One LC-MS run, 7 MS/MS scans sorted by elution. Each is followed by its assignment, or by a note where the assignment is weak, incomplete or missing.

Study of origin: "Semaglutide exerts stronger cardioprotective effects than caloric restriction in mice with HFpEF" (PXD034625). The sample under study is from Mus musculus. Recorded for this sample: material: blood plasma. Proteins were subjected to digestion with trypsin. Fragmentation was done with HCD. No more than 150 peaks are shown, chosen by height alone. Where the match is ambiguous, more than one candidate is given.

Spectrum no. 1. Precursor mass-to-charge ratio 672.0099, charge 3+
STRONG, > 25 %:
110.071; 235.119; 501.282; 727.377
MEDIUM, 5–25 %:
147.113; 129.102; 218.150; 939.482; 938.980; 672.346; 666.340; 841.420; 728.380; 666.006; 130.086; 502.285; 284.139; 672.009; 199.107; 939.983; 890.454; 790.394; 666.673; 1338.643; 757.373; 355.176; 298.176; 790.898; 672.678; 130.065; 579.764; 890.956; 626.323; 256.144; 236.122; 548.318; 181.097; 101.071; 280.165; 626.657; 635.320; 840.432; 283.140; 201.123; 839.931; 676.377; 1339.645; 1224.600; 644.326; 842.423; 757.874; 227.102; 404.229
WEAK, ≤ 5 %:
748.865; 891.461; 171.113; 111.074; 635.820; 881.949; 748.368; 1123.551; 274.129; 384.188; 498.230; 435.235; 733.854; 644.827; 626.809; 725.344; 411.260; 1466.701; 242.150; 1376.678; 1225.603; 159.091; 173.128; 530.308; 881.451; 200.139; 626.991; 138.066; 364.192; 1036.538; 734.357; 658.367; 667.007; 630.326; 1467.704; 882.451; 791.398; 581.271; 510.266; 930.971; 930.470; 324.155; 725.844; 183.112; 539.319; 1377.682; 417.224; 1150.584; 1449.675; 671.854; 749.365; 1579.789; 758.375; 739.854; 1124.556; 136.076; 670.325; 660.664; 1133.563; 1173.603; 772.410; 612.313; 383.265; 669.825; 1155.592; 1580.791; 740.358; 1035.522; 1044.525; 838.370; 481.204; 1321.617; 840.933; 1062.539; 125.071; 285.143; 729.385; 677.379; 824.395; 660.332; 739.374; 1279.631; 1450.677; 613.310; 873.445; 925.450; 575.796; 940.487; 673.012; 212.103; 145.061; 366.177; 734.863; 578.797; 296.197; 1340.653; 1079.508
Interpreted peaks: y1 +K at 147.113; y2 +A at 218.150; y3 +W at 404.229; y4 +P at 501.282; y5 +E at 630.326; y6 +P at 727.377; y6++ at 364.192; y7 +N at 841.420; y10 +D(-h2o)GK at 1123.551; y11 +T at 1224.600; y12 +N at 1338.643; y12++ at 669.825; y13 +Q at 1466.701; y13++ at 733.854; y14 +L at 1579.789; y14++ at 790.394; y15++ +V at 839.931; y16++ +T at 890.454; y17++ +P at 938.980; y17+++ at 626.323; b2 +HP at 235.119; b4 +TV at 435.235; b5 +L at 548.318; b6 +Q at 676.377; b11 at 1173.603; b12++ +N at 644.326; b14++ +PE at 757.373; y1-H2O at 129.102; y1-NH3 at 130.086; y2-H2O at 200.139; y2-NH3 at 201.123; y5-H2O at 612.313; y7-NH3 at 824.395; y12-NH3 at 1321.617; y13-NH3 at 1449.675; y13-NH3++ at 725.344; y16-H2O++ at 881.451; y16-NH3++ at 881.949; y17-NH3++ at 930.470; b4-H2O at 417.224; b5-H2O at 530.308; b6-H2O at 658.367; b7-H2O at 772.410; b11-H2O at 1155.592; b12-H2O++ at 635.320; b14-H2O++ at 748.368; b14-NH3++ at 748.865; b17-H2O++ at 925.450; precursor-H2O+++ at 666.006; precursor+++ at 672.009; int. PT-CO at 171.113; int. PT-H2O at 181.097; int. PT at 199.107; int. NP at 212.103; int. PE at 227.102; int. LQ at 242.150; int. PW-CO at 256.144; int. PTV-H2O at 280.165; int. D(-h2o)GK at 283.140; int. PW at 284.139; int. PTV at 298.176; int. PEP at 324.155; int. PWA at 355.176; int. TD(-h2o)GK at 384.188; int. PTVL at 411.260; int. PTVLQ at 539.319; int. PEPWA at 581.271; Imm-Q at 101.071; Imm-H at 110.071; Imm-W at 159.091; Imm-H isotope at 111.074; b2 isotope at 236.122; int. PW isotope at 285.143; y4 isotope at 502.285; y17+++ isotope at 626.657; y17+++ 2nd isotope at 626.991; b12-H2O++ isotope at 635.820; b12++ isotope at 644.827; precursor-H2O+++ isotope at 666.340; precursor-H2O+++ 2nd isotope at 666.673; precursor-H2O+++ 3rd isotope at 667.007; y12++ isotope at 670.325; precursor+++ isotope at 672.346; precursor+++ 2nd isotope at 672.678; precursor+++ 3rd isotope at 673.012; b6 isotope at 677.379; y13-NH3++ isotope at 725.844; y6 isotope at 728.380; y6 2nd isotope at 729.385; y13++ isotope at 734.357; y13++ 2nd isotope at 734.863; b14-NH3++ isotope at 749.365; b14++ isotope at 757.874; b14++ 2nd isotope at 758.375; y14++ isotope at 790.898; y14++ 2nd isotope at 791.398; y15++ isotope at 840.432; y15++ 2nd isotope at 840.933; y7 isotope at 842.423; y16-NH3++ isotope at 882.451; y16++ isotope at 890.956; y16++ 2nd isotope at 891.461; y17-NH3++ isotope at 930.971; y17++ isotope at 939.482; y17++ 2nd isotope at 939.983; y17++ 3rd isotope at 940.487; y10 isotope at 1124.556; y11 isotope at 1225.603; y12 isotope at 1339.645; y12 2nd isotope at 1340.653; y13-NH3 isotope at 1450.677; y13 isotope at 1467.704; y14 isotope at 1580.791
Call: HPTVLQNTD(-h2o)GKNPEPWAK
Certainty: leaning
Close rivals: HPTVLQNT(-h2o)DGKNPEPWAK - doubtful
Positional isomers that this scan does not fully resolve.
Protein match: Inhibitor of carbonic anhydrase (Inhca, Q9DBD0)

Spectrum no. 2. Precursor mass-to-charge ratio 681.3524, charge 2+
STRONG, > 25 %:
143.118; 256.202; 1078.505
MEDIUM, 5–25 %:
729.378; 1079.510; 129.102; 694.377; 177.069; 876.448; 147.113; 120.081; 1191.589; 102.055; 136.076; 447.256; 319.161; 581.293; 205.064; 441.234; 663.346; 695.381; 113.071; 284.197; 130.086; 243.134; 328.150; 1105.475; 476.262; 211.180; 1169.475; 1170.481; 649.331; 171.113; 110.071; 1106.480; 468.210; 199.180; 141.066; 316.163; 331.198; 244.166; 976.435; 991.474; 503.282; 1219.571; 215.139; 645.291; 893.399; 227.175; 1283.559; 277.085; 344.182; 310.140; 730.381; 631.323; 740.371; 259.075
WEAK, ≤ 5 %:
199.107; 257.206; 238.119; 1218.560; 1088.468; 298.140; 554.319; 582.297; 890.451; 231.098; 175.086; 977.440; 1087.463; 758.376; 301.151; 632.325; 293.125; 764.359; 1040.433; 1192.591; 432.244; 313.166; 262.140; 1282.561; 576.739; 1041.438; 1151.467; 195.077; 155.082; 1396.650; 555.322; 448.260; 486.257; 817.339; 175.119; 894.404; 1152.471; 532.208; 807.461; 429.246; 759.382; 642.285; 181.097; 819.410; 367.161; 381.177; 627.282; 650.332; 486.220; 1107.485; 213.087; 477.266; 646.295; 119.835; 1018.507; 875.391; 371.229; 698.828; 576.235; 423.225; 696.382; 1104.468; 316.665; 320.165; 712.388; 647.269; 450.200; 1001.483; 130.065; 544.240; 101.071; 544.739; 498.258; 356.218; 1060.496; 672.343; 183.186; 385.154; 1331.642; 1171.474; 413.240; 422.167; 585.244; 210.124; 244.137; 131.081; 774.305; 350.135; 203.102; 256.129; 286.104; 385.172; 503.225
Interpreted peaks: y1 +K at 147.113; y2 +P at 244.166; y3 +S at 331.198; y4 +T at 432.244; y5 +A at 503.282; y7 +PE at 729.378; y8 +F at 876.448; y9 +D at 991.474; y10 +S at 1078.505; y11 +I at 1191.589; b1 +(cam)-L at 171.113; b2 +I at 284.197; b3 +S at 371.229; b4 +D at 486.257; y1-H2O at 129.102; y1-NH3 at 130.086; y10-H2O at 1060.496; a1 at 143.118; a2 at 256.202; precursor-H2O++ at 672.343; int. PEA at 298.140; int. SDF at 350.135; int. PEATS at 486.220; Imm-E at 102.055; Imm-F at 120.081; a2 isotope at 257.206; y7 isotope at 730.381; y10 isotope at 1079.510; y11 isotope at 1192.591
Call: (cam)-LISDFPEATSPK
Certainty: fairly confident
Molecular formula: C61H96N14O21 | Protein match: Kininogen-1 (Kng1, O08677)

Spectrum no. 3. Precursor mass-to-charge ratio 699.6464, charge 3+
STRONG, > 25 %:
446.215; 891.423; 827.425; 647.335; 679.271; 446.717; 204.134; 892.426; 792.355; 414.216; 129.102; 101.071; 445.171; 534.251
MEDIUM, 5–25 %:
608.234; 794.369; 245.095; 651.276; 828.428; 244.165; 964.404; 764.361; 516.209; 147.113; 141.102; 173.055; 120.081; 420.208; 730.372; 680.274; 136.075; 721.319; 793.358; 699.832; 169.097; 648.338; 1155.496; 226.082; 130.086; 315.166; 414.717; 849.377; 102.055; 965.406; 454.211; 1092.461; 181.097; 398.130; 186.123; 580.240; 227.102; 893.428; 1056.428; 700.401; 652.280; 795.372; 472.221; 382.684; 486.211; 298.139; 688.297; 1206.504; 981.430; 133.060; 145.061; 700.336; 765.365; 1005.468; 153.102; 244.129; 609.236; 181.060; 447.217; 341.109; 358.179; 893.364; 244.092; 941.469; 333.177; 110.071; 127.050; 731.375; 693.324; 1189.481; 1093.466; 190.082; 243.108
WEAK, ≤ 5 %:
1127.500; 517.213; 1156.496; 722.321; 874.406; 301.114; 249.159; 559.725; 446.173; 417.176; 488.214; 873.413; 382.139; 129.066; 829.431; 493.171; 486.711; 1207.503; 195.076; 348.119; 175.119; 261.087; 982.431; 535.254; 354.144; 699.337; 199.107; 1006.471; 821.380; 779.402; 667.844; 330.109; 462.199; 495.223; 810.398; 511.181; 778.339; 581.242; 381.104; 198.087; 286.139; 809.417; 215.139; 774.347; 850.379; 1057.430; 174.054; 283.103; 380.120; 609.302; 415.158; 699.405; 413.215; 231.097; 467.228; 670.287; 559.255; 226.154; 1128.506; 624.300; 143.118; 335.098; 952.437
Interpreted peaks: y1 +K at 147.113; y2 +G at 204.134; y3 +E at 333.177; y4 +S at 420.208; y5 +N at 534.251; y6 +L at 647.335; y7 +M(ox) at 794.369; y8 +P at 891.423; y8++ at 446.215; y9 +N at 1005.468; b2 +AP at 169.097; b3 +E at 298.139; b4 +W(diox) at 516.209; b5 +Y at 679.271; b6 +I at 792.355; b7 +G at 849.377; b8 +D at 964.404; b9 +Q at 1092.461; b10 +N at 1206.504; y1-H2O at 129.102; y1-NH3 at 130.086; y2-H2O at 186.123; y3-H2O at 315.166; y7-CH4SO at 730.372; y8-CH4SO at 827.425; y8-H2O at 873.413; y8-CH4SO++ at 414.216; y9-CH4SO at 941.469; b6-H2O at 774.347; b10-NH3 at 1189.481; a2 at 141.102; a4 at 488.214; a5 at 651.276; a6 at 764.361; a7 at 821.380; int. GD-CO at 145.061; int. GD at 173.055; int. PE-CO at 199.107; int. PE at 227.102; int. QN at 243.108; int. DQ at 244.092; int. PM(ox) at 245.095; int. IGD at 286.139; int. GDQ at 301.114; int. EW(diox)-H2O at 330.109; int. EW(diox) at 348.119; int. W(diox)Y-CO at 354.144; int. PM(ox)L at 358.179; int. W(diox)Y at 382.139; int. GDQN at 415.158; int. PEW(diox) at 445.171; int. M(ox)LNS at 462.199; int. NPM(ox)L at 472.221; int. EW(diox)Y-H2O at 493.171; int. W(diox)YI at 495.223; int. EW(diox)Y at 511.181; int. PM(ox)LNS at 559.255; int. PEW(diox)Y at 608.234; int. PM(ox)LNSE at 688.297; int. PEW(diox)YI at 721.319; int. PEW(diox)YIG at 778.339; Imm-Q at 101.071; Imm-E at 102.055; Imm-Y at 136.075; y8-CH4SO++ isotope at 414.717; int. PEW(diox) isotope at 446.173; y8++ isotope at 446.717; y8++ 2nd isotope at 447.217; b4 isotope at 517.213; y5 isotope at 535.254; int. PEW(diox)Y isotope at 609.236; y6 isotope at 648.338; a5 isotope at 652.280; b5 isotope at 680.274; int. PEW(diox)YI isotope at 722.321; y7-CH4SO isotope at 731.375; a6 isotope at 765.365; b6 isotope at 793.358; y7 isotope at 795.372; y8-CH4SO isotope at 828.428; y8-CH4SO 2nd isotope at 829.431; b7 isotope at 850.379; y8 isotope at 892.426; y8 2nd isotope at 893.428; b8 isotope at 965.406; y9 isotope at 1006.471; b9 isotope at 1093.466; b10 isotope at 1207.503
Call: APEW(diox)YIGDQNPM(ox)LNSEGK
Certainty: fairly confident
Molecular formula: C90H133N23O33S | Protein match: Selenoprotein P (Selenop, P70274)

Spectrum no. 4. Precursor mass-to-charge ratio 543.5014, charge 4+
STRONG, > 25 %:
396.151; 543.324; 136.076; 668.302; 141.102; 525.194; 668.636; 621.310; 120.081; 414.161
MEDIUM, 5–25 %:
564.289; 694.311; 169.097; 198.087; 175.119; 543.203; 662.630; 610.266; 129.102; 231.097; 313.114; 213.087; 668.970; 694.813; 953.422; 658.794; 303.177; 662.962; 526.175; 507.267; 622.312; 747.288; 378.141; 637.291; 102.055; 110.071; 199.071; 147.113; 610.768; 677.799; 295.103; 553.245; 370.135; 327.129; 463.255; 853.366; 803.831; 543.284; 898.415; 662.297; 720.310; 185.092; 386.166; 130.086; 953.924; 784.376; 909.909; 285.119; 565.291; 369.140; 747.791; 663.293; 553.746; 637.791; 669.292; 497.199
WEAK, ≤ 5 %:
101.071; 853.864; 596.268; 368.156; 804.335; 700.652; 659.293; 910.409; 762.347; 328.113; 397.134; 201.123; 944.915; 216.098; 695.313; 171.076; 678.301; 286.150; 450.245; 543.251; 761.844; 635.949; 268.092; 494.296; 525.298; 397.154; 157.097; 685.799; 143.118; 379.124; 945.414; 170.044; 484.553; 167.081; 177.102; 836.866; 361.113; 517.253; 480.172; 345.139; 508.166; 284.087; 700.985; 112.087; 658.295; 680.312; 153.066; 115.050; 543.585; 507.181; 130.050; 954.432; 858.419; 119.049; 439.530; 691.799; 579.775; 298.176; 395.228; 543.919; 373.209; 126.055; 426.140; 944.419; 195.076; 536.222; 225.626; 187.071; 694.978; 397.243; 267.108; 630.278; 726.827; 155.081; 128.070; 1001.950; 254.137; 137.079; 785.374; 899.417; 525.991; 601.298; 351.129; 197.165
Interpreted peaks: y1 +R at 175.119; y2 +Q at 303.177; y3 +F at 450.245; y3++ at 225.626; y4 +G at 507.267; y4++ at 254.137; y5 +G at 564.289; y6 +G at 621.310; y7 +Y at 784.376; y8 +N at 898.415; y13++ at 747.288; y14++ +L at 803.831; y15++ +V at 853.366; y16++ +I at 909.909; y17++ +S at 953.422; y18++ +P at 1001.950; b2 +AP at 169.097; y2-NH3 at 286.150; y17-H2O++ at 944.419; y17-NH3++ at 944.915; a2 at 141.102; int. PSI at 298.176; int. PPSI at 395.228; int. PSIV at 397.243; int. PPSIV at 494.296; Imm-Q at 101.071; Imm-R-NH3 at 112.087; Imm-F at 120.081; Imm-Y at 136.076; Imm-Y isotope at 137.079; y5 isotope at 565.291; y6 isotope at 622.312; y13++ isotope at 747.791; y7 isotope at 785.374; y14++ isotope at 804.335; y15++ isotope at 853.864; y8 isotope at 899.417; y16++ isotope at 910.409; y17-NH3++ isotope at 945.414; y17++ isotope at 953.924; y17++ 2nd isotope at 954.432
Call: APPSIVLGQEQDNYGGGFQR with a calcium ion in place of two protons (+37.947 Da); the site is not settled
Certainty: fairly confident
Protein match: Serum amyloid P-component (Apcs, P12246)

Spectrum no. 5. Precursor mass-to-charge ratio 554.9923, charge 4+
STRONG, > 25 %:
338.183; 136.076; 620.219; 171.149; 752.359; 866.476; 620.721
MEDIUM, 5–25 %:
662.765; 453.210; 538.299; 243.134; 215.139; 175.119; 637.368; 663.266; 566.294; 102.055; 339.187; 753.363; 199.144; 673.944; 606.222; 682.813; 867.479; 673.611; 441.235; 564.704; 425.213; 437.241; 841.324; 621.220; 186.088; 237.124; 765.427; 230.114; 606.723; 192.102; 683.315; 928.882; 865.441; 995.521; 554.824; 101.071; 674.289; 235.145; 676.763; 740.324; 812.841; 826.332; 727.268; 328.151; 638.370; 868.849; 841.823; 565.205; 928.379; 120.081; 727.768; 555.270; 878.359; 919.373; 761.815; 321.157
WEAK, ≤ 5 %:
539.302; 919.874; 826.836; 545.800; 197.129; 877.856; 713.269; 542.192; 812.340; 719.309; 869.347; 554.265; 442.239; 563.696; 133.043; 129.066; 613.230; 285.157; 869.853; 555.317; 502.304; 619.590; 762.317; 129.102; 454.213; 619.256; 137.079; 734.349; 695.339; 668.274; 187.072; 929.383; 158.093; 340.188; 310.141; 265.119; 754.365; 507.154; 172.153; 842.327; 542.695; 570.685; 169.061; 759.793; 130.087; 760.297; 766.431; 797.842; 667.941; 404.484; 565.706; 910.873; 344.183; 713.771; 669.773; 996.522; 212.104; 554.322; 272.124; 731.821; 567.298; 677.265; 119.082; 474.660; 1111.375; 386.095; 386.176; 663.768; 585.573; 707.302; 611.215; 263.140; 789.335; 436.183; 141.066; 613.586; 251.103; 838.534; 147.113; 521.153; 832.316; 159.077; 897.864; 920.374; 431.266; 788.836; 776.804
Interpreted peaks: y1 +R at 175.119; y2 +Y at 338.183; y3 +D at 453.210; y4 +I at 566.294; y5 +E at 695.339; y6 +G at 752.359; y7 +L at 865.441; y12++ at 740.324; y13++ +D at 797.842; y14++ +C(cam) at 877.856; y15++ +T at 928.379; b2 +VV at 199.144; b9 at 1111.375; y1-NH3 at 158.093; y2-NH3 at 321.157; y3-NH3 at 436.183; y6-H2O at 734.349; y13-H2O++ at 788.836; y14-H2O++ at 868.849; y15-H2O++ at 919.373; a2 at 171.149; int. GE-CO at 159.077; int. GE-H2O at 169.061; int. GE at 187.072; int. EI-CO at 215.139; int. VY-CO at 235.145; int. YT-CO at 237.124; int. EI at 243.134; int. VY at 263.140; int. YT at 265.119; Imm-Q at 101.071; Imm-E at 102.055; Imm-C(cam) at 133.043; Imm-Y at 136.076; Imm-Y isotope at 137.079; a2 isotope at 172.153; y2 isotope at 339.187; y2 2nd isotope at 340.188; y3 isotope at 454.213; y4 isotope at 567.298; y6 isotope at 753.363; y6 2nd isotope at 754.365; y13-H2O++ isotope at 789.335; y14-H2O++ isotope at 869.347; y14-H2O++ 2nd isotope at 869.853; y14++ isotope at 878.359; y15-H2O++ isotope at 919.874; y15-H2O++ 2nd isotope at 920.374; y15++ isotope at 928.882; y15++ 2nd isotope at 929.383
Call: VVYTC(cam)DDGYQLLGEIDYR + a calcium ion in place of two protons (+37.947 Da) (site open)
Certainty: fairly confident
Protein match: Complement factor H (Cfh, P06909)

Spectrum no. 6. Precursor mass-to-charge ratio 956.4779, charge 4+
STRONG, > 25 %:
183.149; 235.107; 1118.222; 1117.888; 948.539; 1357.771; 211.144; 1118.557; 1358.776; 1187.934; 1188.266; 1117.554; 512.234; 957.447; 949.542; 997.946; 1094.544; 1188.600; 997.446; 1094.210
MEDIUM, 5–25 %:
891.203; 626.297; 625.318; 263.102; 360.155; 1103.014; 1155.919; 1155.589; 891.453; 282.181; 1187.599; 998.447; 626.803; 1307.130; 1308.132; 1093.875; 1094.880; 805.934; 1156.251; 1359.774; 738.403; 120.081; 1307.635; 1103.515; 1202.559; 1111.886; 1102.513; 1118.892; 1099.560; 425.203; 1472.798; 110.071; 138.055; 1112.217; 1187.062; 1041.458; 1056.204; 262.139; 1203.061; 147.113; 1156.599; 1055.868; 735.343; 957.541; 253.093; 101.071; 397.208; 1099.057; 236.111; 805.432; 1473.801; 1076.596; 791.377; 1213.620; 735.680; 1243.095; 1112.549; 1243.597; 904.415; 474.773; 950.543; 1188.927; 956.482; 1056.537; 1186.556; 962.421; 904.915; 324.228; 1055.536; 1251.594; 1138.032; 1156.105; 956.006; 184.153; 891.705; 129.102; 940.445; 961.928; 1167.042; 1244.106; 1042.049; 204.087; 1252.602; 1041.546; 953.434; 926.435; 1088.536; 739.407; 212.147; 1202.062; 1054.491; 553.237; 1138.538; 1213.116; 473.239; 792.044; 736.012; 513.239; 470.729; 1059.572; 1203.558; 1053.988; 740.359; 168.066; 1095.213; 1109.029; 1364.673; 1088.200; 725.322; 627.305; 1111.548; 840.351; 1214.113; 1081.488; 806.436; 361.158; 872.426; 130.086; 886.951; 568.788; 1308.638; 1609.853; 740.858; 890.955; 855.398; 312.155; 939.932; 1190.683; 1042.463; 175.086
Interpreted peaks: y1 +K at 147.113; y2 +D at 262.139; y3 +Y at 425.203; y4 +S at 512.234; y5 +I at 625.318; y6 +L at 738.403; y8 +PL at 948.539; y8++ at 474.773; y9 +Q at 1076.596; y12 +PAL at 1357.771; y13 +D at 1472.798; y14 +H at 1609.853; y14++ at 805.432; y19++ at 1041.546; y20++ +D at 1099.057; y22++ +DI at 1213.116; y29+++ at 1055.536; y30+++ +N(deam) at 1093.875; y31+++ +A at 1117.554; y33+++ +PI at 1187.599; y33++++ at 890.955; b2 +DF at 263.102; b3 +P at 360.155; b4 +I at 473.239; y1-H2O at 129.102; y1-NH3 at 130.086; y9-NH3 at 1059.572; b22-H2O++ at 1167.042; a2 at 235.107; precursor++++ at 956.482; int. PI-CO at 183.149; int. PI at 211.144; int. HD at 253.093; int. PIA at 282.181; int. PVD at 312.155; int. PLL at 324.228; int. PIAN(deam) at 397.208; Imm-Q at 101.071; Imm-H at 110.071; Imm-F at 120.081; int. PI-CO isotope at 184.153; int. PI isotope at 212.147; a2 isotope at 236.111; b3 isotope at 361.158; y4 isotope at 513.239; y6 isotope at 739.407; y14++ isotope at 805.934; y14++ 2nd isotope at 806.436; y8 isotope at 949.542; y8 2nd isotope at 950.543; y19++ isotope at 1042.049; y29+++ isotope at 1055.868; y29+++ 2nd isotope at 1056.204; y29+++ 3rd isotope at 1056.537; y30+++ isotope at 1094.210; y30+++ 2nd isotope at 1094.544; y30+++ 3rd isotope at 1094.880; y20++ isotope at 1099.560; y31+++ isotope at 1117.888; y31+++ 2nd isotope at 1118.222; y31+++ 3rd isotope at 1118.557; y33+++ isotope at 1187.934; y33+++ 2nd isotope at 1188.266; y33+++ 3rd isotope at 1188.600; y22++ isotope at 1213.620; y22++ 2nd isotope at 1214.113; y12 isotope at 1358.776; y12 2nd isotope at 1359.774; y13 isotope at 1473.801
Call: DFPIAN(deam)GDRQSPVDIDTATAQHDPALQPLLISYDK
Certainty: fairly confident
Molecular formula: C168H260N44O58

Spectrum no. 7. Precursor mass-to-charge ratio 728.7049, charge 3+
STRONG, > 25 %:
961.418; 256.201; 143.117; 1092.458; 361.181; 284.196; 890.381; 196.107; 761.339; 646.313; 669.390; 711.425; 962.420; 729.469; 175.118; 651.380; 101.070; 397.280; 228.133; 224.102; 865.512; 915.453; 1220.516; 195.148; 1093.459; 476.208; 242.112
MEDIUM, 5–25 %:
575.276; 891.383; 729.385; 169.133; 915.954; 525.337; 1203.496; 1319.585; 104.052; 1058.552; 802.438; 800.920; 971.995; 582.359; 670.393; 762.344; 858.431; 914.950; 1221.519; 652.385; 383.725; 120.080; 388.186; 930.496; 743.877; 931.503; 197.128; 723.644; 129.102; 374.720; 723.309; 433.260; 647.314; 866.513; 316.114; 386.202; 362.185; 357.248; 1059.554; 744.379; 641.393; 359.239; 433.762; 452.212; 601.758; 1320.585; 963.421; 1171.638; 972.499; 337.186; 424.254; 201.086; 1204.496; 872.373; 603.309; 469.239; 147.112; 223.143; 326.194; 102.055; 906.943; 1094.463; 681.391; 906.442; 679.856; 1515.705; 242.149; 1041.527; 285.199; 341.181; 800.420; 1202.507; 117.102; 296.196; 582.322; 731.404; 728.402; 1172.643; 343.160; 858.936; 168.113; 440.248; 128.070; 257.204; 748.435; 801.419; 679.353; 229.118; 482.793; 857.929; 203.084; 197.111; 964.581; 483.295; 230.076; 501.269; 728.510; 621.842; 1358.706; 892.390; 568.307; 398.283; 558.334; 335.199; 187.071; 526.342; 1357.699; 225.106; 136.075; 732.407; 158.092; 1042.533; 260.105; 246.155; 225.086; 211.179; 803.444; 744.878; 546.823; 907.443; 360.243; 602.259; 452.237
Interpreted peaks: y1 +R at 175.118; y3 +GE at 361.181; y4 +D at 476.208; y5 +V at 575.276; y6 +A at 646.313; y7 +D at 761.339; y8 +E at 890.381; y9 +A at 961.418; y10 +M at 1092.458; y11 +Q at 1220.516; y12 +V at 1319.585; y14 +PV at 1515.705; b2 +(cam)-II at 284.196; b3 +L at 397.280; b4 +Q at 525.337; b5 +G at 582.359; b6 +S at 669.390; b8 +PV at 865.512; b9 +V at 964.581; y1-NH3 at 158.092; y8-H2O at 872.373; y11-H2O at 1202.507; y11-NH3 at 1203.496; y11-H2O++ at 601.758; b6-H2O at 651.380; b7-H2O at 748.435; a1 at 143.117; a2 at 256.201; a6 at 641.393; int. PV-CO at 169.133; int. DA at 187.071; int. PV at 197.128; int. AE at 201.086; int. MA at 203.084; int. GSP-H2O at 224.102; int. VQ at 228.133; int. GSP at 242.112; int. LQ at 242.149; int. QM at 260.105; int. PVV at 296.196; int. AED at 316.114; int. GSPV at 341.181; int. AVDG at 343.160; int. LQGS at 386.202; int. PVVQ at 424.254; Imm-Q at 101.070; Imm-E at 102.055; Imm-M at 104.052; int. GSP-H2O isotope at 225.106; a2 isotope at 257.204; b2 isotope at 285.199; y3 isotope at 362.185; b3 isotope at 398.283; b4 isotope at 526.342; y11-H2O++ isotope at 602.259; y6 isotope at 647.314; b6-H2O isotope at 652.385; b6 isotope at 670.393; y7 isotope at 762.344; b8 isotope at 866.513; y8 isotope at 891.383; y8 2nd isotope at 892.390; y9 isotope at 962.420; y9 2nd isotope at 963.421; y10 isotope at 1093.459; y10 2nd isotope at 1094.463; y11-NH3 isotope at 1204.496; y11 isotope at 1221.519; y12 isotope at 1320.585
Call: (cam)-IILQGSPVVQMAEDAVDGER
Certainty: tentative